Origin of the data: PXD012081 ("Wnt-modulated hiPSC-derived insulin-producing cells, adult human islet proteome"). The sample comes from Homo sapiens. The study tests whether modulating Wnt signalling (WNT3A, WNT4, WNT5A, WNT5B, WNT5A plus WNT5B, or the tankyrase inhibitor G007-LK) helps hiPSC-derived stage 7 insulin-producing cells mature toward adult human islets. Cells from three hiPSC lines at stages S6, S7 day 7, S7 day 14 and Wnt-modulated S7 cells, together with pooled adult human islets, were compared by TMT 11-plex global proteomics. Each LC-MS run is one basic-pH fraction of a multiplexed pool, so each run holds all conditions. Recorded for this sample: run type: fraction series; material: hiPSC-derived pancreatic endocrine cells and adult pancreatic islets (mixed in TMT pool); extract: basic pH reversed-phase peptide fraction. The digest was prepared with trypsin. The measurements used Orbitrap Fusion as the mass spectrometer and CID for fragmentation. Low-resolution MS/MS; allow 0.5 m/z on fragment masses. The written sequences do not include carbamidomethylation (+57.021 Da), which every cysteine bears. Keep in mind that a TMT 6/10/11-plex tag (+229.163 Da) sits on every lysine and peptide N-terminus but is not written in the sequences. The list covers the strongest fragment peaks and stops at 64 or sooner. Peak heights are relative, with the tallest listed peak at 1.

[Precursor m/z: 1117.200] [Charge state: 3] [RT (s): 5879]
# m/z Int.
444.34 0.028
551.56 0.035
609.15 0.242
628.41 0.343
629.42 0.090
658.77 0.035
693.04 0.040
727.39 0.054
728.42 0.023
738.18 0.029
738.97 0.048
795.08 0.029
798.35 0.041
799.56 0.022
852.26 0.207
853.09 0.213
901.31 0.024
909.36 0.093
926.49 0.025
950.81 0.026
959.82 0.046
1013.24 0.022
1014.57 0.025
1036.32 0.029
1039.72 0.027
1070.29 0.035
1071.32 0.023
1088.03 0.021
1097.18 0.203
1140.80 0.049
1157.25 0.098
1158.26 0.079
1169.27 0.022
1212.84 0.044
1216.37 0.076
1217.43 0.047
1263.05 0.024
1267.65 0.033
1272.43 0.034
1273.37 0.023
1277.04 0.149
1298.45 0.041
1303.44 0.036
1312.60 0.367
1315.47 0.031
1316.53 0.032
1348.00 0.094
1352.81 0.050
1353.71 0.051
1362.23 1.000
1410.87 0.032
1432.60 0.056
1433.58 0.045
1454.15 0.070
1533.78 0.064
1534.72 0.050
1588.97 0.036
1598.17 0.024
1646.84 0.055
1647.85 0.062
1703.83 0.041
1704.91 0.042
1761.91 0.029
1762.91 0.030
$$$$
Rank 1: GREETVAEDVCIDLTCDSGSQAVPSPATR [0.99]
Modified residues: only the fixed ones
Calculated mass: 3348.5765 Da
Explained intensity: 44%
Bond coverage: 13 of 28
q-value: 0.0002
From protein: TP53-binding protein 1 (TP53BP1, Q12888)
Residues: 606-634
Precursor neutral mass: 3348.578 Da
Residues the ladder does not order: G1-D9, V10-I12, S18-G19, P24-S25, P26-R29
Labelled peaks:
- y4, 444.34
- b9 2+, 609.15
- y6, 628.41
- y6 iso1, 629.42
- y7, 727.39
- y7 iso1, 728.42
- b12 2+, 795.08
- y8, 798.35
- b13 2+, 852.26
- b14 2+ or y9-NH3, 909.36
- y9, 926.49
- b16 2+, 1039.72
- b17 2+, 1097.18
- y12, 1157.25
- y12 iso1, 1158.26
- b19 2+, 1169.27
- b21 2+, 1277.04
- y14, 1432.60
- y14 iso1, 1433.58
- y15, 1533.78
- y15 iso1, 1534.72
- y16, 1646.84
- y16 iso1, 1647.85
- b13, 1703.83
- b13 iso1, 1704.91
- y17, 1761.91
- y17 iso1, 1762.91